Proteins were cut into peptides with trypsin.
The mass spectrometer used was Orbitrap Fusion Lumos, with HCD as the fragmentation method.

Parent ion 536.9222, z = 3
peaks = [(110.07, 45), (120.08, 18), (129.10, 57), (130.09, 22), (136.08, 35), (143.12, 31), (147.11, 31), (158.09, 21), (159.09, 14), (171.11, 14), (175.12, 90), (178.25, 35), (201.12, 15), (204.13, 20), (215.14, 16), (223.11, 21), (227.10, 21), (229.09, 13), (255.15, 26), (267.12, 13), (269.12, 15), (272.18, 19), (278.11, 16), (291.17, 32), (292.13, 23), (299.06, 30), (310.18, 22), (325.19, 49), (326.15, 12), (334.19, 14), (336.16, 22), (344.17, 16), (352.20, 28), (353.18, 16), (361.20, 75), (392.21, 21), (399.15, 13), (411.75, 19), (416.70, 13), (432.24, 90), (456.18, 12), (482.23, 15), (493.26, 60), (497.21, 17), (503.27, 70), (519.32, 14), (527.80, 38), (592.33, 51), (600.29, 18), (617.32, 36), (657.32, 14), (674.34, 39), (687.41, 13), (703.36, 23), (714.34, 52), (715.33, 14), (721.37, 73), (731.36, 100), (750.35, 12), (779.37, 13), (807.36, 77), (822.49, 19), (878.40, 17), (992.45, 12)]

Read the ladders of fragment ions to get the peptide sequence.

Precursor record: m/z 536.9222 | charge 3+ | neutral mass 1607.745 Da.

y ladder from the C-terminus, baseline water + proton = 19.018:
y1 175.12: +156.10 = R
y2 361.20: +186.08 = W
y3 432.24: +71.04 = A
y4 503.27: +71.03 = A
y5 617.32: +114.05 = N
y6 674.34: +57.02 = G
y7 731.36: +57.02 = G
Gap from the last y ion to MH+: 877.39 = unidentified residues

Start at 1.007 (a proton) and follow the b series from the N-terminus:
b2 215.14: +214.13 = perhaps L/I + T (order unknown)
b3 352.20: +137.06 = H
b 750.35: +398.15 = unidentified residues
b 807.36: +57.01 = G
b 878.40: +71.04 = A
b 992.45: +114.05 = perhaps N, or G + G

Reading, N- to C-terminus: (214.13 Da)H(398.15 Da)GAGGNAAWR (unresolved stretches are given as masses).

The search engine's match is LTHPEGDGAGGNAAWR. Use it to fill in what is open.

The gap of 214.13 is LT, calculated 214.132.
The gap of 398.15 is PEGD, calculated 398.144.
Calculated mass 1607.744 Da; observed 1607.745 Da.

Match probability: 99%
Assigned peaks: 110.07 is immonium H, 158.09 is y(1)-NH3, 159.09 is immonium W, 175.12 is y(1), 215.14 is b(2), 227.10 is int. PE, 229.09 is int. GGN, 334.19 is b(3)-H2O, 344.17 is y(2)-NH3, 352.20 is b(3), 361.20 is y(2), 399.15 is int. PEGD, 432.24 is y(3), 456.18 is int. PEGDG, 503.27 is y(4), 600.29 is y(5)-NH3, 617.32 is y(5), 657.32 is y(6)-NH3, 674.34 is y(6), 714.34 is y(7)-NH3, 731.36 is y(7), 750.35 is b(7), 779.37 is a(8), 807.36 is b(8), 878.40 is b(9), 992.45 is b(11)